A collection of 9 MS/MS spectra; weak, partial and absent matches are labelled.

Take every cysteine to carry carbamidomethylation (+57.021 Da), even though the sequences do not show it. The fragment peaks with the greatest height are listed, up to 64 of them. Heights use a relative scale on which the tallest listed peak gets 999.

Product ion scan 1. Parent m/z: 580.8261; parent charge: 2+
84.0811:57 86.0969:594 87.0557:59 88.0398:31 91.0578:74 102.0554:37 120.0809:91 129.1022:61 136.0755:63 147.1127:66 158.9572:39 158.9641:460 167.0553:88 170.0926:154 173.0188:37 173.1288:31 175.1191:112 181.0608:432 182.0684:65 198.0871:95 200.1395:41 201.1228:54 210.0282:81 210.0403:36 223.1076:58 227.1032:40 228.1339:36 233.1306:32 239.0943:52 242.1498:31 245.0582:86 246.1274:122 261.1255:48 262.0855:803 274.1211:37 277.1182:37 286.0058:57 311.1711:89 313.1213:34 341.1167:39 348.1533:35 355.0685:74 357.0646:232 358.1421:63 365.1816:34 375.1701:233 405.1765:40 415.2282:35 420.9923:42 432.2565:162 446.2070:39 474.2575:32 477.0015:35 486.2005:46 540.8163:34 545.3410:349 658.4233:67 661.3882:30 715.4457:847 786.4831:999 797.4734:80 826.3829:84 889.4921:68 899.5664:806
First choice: NM[+15.9949]LAGIISGLR, 0.99
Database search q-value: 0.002
Identified fragments: 86.0969 [immonium L/I], 87.0557 [a1], 173.1288 [IS-CO internal], 175.1191 [y1], 198.0871 [b2-CH4SO], 201.1228 [IS internal], 233.1306 [M[+15.9949]L-CO internal], 242.1498 [LAG internal], 245.0582 [b2-NH3], 261.1255 [M[+15.9949]L internal], 262.0855 [b2], 311.1711 [b3-CH4SO], 358.1421 [b3-NH3], 375.1701 [b3], 415.2282 [y4-NH3], 432.2565 [y4], 446.2070 [b4], 486.2005 [b5-NH3], 545.3410 [y5], 658.4233 [y6], 715.4457 [y7], 786.4831 [y8], 899.5664 [y9]

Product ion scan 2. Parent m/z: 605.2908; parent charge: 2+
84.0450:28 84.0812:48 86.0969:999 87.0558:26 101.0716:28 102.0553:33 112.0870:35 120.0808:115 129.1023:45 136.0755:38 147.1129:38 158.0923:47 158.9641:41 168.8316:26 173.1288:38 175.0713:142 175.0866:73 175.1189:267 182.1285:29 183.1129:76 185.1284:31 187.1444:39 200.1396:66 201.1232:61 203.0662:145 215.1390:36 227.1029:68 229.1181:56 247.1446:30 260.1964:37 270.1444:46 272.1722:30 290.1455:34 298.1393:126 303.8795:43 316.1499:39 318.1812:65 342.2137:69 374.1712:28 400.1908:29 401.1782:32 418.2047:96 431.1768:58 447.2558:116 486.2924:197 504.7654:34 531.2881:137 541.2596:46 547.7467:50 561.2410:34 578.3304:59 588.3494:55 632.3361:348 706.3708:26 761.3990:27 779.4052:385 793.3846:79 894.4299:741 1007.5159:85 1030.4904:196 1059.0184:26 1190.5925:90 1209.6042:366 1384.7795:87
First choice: DSIDFTIQDR, 0.99
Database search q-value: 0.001
Identified fragments: 84.0450 [immonium Q-NH3], 86.0969 [immonium L/I], 101.0716 [immonium Q], 112.0870 [immonium R-NH3], 120.0808 [immonium F], 158.0923 [y1-NH3], 173.1288 [SI-CO internal], 175.0713 [a2], 175.1189 [y1], 183.1129 [SI-H2O internal], 187.1444 [TI-CO internal], 201.1232 [SI internal], 203.0662 [b2], 215.1390 [TI internal], 229.1181 [ID internal], 290.1455 [y2], 298.1393 [b3-H2O], 316.1499 [b3], 400.1908 [y3-H2O], 401.1782 [y3-NH3], 418.2047 [y3], 431.1768 [b4], 531.2881 [y4], 632.3361 [y5], 761.3990 [y6-H2O], 779.4052 [y6], 894.4299 [y7], 1007.5159 [y8]

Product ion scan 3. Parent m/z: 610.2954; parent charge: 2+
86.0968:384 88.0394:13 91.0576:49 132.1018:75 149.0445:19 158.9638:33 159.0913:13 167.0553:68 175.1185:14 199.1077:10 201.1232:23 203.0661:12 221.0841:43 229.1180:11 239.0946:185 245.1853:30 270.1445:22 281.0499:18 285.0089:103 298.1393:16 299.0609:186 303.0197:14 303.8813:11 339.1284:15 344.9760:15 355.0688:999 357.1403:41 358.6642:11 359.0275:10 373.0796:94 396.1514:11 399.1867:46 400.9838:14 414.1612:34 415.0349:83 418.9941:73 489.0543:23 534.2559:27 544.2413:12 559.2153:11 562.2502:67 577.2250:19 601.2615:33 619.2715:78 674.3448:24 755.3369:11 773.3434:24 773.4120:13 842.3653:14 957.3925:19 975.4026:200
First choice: TPAEYGPGSDLL, 0.99
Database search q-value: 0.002
Identified fragments: 86.0968 [immonium L/I], 88.0394 [immonium D], 132.1018 [y1], 199.1077 [b2], 245.1853 [y2], 270.1445 [b3], 298.1393 [PAE internal], 357.1403 [PGSD internal], 399.1867 [b4], 534.2559 [a5], 544.2413 [b5-H2O], 562.2502 [b5], 601.2615 [b6-H2O], 619.2715 [b6], 755.3369 [b8-H2O], 773.3434 [b8], 842.3653 [b9-H2O], 957.3925 [b10-H2O], 975.4026 [b10]

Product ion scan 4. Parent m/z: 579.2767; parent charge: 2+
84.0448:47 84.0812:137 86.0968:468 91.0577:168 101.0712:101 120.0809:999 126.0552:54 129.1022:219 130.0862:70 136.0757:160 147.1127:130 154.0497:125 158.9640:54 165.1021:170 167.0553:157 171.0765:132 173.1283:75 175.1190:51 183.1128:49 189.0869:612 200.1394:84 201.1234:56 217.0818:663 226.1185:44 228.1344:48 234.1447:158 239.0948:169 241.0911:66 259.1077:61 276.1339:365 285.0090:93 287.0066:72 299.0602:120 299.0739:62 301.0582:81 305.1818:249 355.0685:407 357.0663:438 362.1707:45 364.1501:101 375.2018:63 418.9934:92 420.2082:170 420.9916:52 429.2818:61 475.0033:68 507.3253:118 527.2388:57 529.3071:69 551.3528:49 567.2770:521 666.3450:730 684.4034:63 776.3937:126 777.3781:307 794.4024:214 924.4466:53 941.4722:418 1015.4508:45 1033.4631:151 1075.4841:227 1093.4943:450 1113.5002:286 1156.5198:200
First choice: SEFQVFDASK, 0.99
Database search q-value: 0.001
Identified fragments: 84.0448 [immonium E-H2O], 84.0812 [immonium K-NH3], 101.0712 [immonium Q], 120.0809 [immonium F], 129.1022 [y1-H2O], 130.0862 [y1-NH3], 147.1127 [y1], 189.0869 [a2], 200.1394 [QV-CO internal], 217.0818 [b2], 228.1344 [QV internal], 234.1447 [y2], 276.1339 [FQ internal], 305.1818 [y3], 362.1707 [VFD internal], 364.1501 [b3], 375.2018 [FQV internal], 420.2082 [y4], 567.2770 [y5], 666.3450 [y6], 776.3937 [y7-H2O], 777.3781 [y7-NH3], 794.4024 [y7], 941.4722 [y8]

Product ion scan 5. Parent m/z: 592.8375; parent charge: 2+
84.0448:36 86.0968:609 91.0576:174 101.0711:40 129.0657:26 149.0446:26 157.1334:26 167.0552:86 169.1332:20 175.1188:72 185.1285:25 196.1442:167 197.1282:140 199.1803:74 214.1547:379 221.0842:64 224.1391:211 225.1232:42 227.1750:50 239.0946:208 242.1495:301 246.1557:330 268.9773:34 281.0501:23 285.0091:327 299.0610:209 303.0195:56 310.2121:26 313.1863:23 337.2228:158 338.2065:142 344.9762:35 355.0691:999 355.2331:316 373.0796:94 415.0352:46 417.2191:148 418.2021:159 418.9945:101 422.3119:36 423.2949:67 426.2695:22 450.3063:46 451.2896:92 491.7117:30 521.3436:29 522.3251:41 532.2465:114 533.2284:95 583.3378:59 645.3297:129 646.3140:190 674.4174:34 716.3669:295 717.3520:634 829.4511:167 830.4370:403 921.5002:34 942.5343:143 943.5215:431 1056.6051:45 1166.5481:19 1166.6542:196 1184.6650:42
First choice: QLLIAIDGN[+0.9840]AR, 0.95
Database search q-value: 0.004
Identified fragments: 84.0448 [immonium Q-NH3], 86.0968 [immonium L/I], 101.0711 [a1], 157.1334 [IA-CO internal], 175.1188 [y1], 185.1285 [IA internal], 199.1803 [LL-CO internal], 214.1547 [a2], 224.1391 [b2-H2O], 225.1232 [b2-NH3], 227.1750 [LL internal], 242.1495 [b2], 246.1557 [y2], 337.2228 [b3-H2O], 338.2065 [b3-NH3], 355.2331 [b3], 418.2021 [y4], 450.3063 [b4-H2O], 451.2896 [b4-NH3], 521.3436 [b5-H2O], 522.3251 [b5-NH3], 533.2284 [y5], 646.3140 [y6], 717.3520 [y7], 830.4370 [y8], 921.5002 [b9-H2O], 943.5215 [y9], 1056.6051 [y10], 1184.6650 [precursor]

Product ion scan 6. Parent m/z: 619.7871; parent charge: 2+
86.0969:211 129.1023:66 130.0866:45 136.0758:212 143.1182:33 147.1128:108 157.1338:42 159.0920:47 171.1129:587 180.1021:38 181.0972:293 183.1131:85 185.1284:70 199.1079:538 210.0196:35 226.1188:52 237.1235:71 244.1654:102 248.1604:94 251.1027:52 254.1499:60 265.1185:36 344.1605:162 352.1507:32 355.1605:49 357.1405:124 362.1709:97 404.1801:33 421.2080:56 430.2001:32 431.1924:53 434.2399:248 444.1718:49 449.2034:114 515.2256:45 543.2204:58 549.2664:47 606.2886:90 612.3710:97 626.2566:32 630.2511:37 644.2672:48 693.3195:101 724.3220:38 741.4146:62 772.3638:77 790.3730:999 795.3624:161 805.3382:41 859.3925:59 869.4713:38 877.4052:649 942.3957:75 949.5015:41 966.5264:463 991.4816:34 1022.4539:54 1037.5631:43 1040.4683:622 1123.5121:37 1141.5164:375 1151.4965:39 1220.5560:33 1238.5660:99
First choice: PTYSPSGDWTK, 0.99
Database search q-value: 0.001
Identified fragments: 129.1023 [y1-H2O], 130.0866 [y1-NH3], 136.0758 [immonium Y], 147.1128 [y1], 159.0920 [immonium W], 171.1129 [a2], 181.0972 [b2-H2O], 199.1079 [b2], 237.1235 [TY-CO internal], 248.1604 [y2], 251.1027 [YS internal], 265.1185 [TY internal], 344.1605 [b3-H2O], 352.1507 [TYS internal], 357.1405 [PSGD internal], 362.1709 [b3], 421.2080 [a4], 430.2001 [y8-H2O^2], 431.1924 [b4-H2O], 434.2399 [y3], 449.2034 [b4], 543.2204 [PSGDW internal], 549.2664 [y4], 606.2886 [y5], 644.2672 [PSGDWT internal], 693.3195 [y6], 772.3638 [y7-H2O], 790.3730 [y7], 805.3382 [b8], 859.3925 [y8-H2O], 877.4052 [y8], 1022.4539 [y9-H2O], 1040.4683 [y9], 1123.5121 [y10-H2O], 1141.5164 [y10], 1238.5660 [precursor]

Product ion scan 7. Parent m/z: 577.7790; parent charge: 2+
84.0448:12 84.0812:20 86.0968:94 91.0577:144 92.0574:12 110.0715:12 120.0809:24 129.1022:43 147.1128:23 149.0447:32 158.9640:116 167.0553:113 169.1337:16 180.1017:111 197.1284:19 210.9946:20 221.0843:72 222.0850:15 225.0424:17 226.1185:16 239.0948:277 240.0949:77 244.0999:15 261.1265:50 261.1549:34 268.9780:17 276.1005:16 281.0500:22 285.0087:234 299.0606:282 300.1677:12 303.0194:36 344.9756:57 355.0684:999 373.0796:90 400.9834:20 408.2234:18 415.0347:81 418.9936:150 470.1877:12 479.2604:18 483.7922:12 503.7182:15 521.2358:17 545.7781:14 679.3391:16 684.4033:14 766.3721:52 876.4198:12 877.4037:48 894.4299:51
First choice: IM[+15.9949]QSAEAFNK, 0.90
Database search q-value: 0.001
Identified fragments: 84.0448 [immonium E-H2O], 84.0812 [immonium K-NH3], 86.0968 [immonium L/I], 120.0809 [immonium F], 129.1022 [y1-H2O], 147.1128 [y1], 197.1284 [b2-CH4SO], 261.1265 [b2], 261.1549 [y2], 408.2234 [y3], 479.2604 [y4], 521.2358 [y9^2], 545.7781 [precursor-CH4SO^2], 679.3391 [y6], 766.3721 [y7]

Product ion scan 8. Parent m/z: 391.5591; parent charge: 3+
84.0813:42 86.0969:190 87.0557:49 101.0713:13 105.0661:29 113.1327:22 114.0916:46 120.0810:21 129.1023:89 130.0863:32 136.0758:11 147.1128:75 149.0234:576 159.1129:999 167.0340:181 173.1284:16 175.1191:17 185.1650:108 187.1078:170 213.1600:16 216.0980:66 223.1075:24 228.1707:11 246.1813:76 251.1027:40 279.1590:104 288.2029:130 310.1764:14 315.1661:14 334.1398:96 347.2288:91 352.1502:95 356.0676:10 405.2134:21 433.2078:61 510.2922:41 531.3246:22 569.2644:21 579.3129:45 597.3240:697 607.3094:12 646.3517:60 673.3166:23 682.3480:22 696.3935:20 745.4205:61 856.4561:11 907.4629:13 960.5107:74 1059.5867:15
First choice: LVSQVN[+0.9840]KDLR, 0.95
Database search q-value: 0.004
Identified fragments: 84.0813 [immonium K-NH3], 86.0969 [immonium L/I], 101.0713 [immonium Q], 175.1191 [y1], 185.1650 [a2], 213.1600 [b2], 288.2029 [y2], 315.1661 [y5-NH3^2], 510.2922 [b5-NH3], 531.3246 [y4], 646.3517 [y5], 745.4205 [y6], 856.4561 [y7-NH3], 960.5107 [y8], 1059.5867 [y9]

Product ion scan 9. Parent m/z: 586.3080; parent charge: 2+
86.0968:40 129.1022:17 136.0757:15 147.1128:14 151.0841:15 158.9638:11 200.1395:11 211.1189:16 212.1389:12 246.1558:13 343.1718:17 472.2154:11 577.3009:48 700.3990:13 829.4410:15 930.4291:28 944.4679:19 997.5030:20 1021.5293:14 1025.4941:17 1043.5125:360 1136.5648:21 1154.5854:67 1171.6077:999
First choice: none found

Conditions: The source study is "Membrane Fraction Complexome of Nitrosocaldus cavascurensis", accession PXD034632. Organism(s): Candidatus Nitrosocaldus cavascurensis. The study investigates the subunit composition of the archaeal ammonia monooxygenase (AMO) complex using blue-native PAGE complexome profiling of membrane protein complexes. This dataset covers the thermophilic ammonia-oxidizing archaeon Nitrosocaldus cavascurensis, grown as a bioreactor batch culture; selected gel bands from one membrane preparation were analysed by mass spectrometry. Digested with trypsin. The data come from Q Exactive HF. Multiply charged fragments may be listed at their singly charged m/z, since the data were charge-deconvoluted.